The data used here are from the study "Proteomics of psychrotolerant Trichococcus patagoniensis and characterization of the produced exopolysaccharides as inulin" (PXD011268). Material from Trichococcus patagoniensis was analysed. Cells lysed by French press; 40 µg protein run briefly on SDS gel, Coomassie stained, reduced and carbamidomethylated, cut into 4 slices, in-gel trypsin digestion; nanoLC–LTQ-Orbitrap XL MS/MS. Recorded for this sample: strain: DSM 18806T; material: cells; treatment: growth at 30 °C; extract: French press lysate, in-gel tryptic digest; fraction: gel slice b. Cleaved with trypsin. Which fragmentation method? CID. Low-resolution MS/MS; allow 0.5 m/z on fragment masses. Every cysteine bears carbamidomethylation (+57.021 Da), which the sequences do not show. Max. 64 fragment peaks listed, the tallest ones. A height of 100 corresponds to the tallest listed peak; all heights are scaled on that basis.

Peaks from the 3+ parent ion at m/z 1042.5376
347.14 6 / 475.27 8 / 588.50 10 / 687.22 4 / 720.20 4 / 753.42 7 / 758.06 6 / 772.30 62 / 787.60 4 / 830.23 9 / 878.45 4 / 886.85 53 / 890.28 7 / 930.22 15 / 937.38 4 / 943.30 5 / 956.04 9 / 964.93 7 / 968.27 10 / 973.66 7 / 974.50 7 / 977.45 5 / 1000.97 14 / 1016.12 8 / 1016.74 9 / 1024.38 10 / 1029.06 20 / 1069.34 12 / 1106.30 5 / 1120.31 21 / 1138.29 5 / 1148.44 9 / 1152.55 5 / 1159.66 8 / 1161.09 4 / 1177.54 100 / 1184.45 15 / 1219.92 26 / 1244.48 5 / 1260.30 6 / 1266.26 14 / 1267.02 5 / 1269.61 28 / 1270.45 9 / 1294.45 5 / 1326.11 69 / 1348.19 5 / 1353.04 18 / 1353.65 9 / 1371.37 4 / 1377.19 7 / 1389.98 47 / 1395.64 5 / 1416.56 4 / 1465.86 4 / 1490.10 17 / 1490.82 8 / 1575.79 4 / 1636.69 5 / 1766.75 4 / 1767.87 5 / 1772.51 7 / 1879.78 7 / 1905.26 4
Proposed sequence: KTMIAAGVPVTPGSEGYISSYEEAVLQAEK (confident, 99%)
Formula: C138H221N33O47S
Explained intensity: 71%
Bonds covered: 13 of 29
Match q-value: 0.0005
Organism: Trichococcus patagoniensis
Neutral mass: 3124.591 Da
Residues whose order the peaks leave open: K1-V8, P9-V10, P12-E15, G16-Y17, S20-Y21, A28-K30
Peak identities: 347.14 (y(3)); 475.27 (y(4)); 588.50 (y(5)); 687.22 (y(6)); 720.20 (b(15)++); 772.30 (b(8)); 830.23 (b(17)++); 886.85 (b(18)++); 930.22 (b(19)++); 964.93 (b(20)-H2O++); 968.27 (b(10)); 1016.12 (y(9)); 1029.06 (y(19)++); 1069.34 (b(11)); 1120.31 (b(22)++ or y(21)-H2O++); 1148.44 (b(12)-H2O); 1177.54 (y(22)++); 1184.45 (b(23)++); 1219.92 (b(24)++); 1266.26 (y(11)); 1269.61 (b(25)++); 1326.11 (b(26)++); 1353.65 (y(12)); 1389.98 (b(27)++); 1416.56 (b(28)-H2O++); 1490.10 (b(29)++ or y(29)-H2O++)